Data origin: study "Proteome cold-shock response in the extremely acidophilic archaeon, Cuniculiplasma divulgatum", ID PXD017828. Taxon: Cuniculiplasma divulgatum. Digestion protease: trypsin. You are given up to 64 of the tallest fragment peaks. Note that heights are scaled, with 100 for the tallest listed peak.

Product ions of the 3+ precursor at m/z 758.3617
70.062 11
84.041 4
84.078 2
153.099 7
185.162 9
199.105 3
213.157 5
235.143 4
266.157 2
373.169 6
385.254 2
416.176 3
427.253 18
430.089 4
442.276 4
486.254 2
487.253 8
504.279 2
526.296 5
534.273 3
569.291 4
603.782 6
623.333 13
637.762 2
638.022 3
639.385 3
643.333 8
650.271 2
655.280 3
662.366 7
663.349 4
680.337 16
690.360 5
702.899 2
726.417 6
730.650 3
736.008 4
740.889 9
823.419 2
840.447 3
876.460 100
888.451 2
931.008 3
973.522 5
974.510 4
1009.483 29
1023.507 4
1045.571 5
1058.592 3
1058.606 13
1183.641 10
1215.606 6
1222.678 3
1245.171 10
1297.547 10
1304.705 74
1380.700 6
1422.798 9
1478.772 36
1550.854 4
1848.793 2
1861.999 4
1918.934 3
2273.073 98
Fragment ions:
  442.276 y4
  888.451 y8
  823.419 y15++
  1918.934 y18 +GSE
  2273.073 p
Candidate sequences: {"AGEPGSESEANDKLDSMIPLGR": "60%", "another sequence or form": "40%"}
Neutral mass: 2272.063 Da